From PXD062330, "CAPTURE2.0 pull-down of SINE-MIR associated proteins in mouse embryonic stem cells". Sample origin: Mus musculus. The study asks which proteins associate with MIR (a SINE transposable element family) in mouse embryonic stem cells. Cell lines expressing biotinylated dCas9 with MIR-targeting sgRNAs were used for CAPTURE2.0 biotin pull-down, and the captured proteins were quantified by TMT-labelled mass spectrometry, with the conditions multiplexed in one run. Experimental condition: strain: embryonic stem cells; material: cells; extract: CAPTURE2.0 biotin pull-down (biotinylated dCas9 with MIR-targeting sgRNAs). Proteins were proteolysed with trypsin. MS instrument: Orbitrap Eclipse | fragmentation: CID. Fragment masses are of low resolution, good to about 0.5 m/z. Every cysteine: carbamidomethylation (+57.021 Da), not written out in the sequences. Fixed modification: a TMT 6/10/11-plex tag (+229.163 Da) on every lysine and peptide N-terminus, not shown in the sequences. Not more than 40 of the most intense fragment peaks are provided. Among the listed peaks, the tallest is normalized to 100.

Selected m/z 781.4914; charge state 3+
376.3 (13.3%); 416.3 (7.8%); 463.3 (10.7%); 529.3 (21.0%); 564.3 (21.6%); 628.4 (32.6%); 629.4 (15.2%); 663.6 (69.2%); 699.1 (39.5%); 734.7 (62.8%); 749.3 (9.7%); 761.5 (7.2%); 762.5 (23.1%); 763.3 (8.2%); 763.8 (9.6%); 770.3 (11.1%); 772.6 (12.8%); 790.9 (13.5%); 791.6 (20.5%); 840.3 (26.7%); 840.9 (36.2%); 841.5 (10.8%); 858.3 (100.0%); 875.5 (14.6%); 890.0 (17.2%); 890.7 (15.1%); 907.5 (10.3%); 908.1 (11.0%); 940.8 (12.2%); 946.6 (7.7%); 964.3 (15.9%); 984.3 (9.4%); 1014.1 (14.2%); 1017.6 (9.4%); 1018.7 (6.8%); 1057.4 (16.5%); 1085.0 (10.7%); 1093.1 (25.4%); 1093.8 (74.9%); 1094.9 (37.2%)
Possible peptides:
1) SVLVPNKEAALVVTSK, probability 0.99
Molecular formula: C98[13C]12H191N22[15N]3O29 | Backbone bonds with an ion: 12 of 15 | Species: Mus musculus | Measured neutral mass: 2341.452 Da | Residues the ladder does not order: P5-E8
Fragment matches:
ion	m/z
y_12^2	858.3
b_8^2	663.6
b_10^2	734.7
b_9^2	699.1
b_12^2	840.9
b_4	628.4
y_5	762.5
y_3	564.3
b_3	529.3
b_13^2	890.0
y_14^2	964.3
b_4 M+1	629.4
y_6	875.5
y_15^2	1014.1
b_11^2	790.9
y_1	376.3
b_14^2	940.8
y_2	463.3
y_13^2	907.5
b_15^2	984.3
y_8	1017.6
y_5 M+1	763.3
b_2	416.3
y_7	946.6
y_8 M+1	1018.7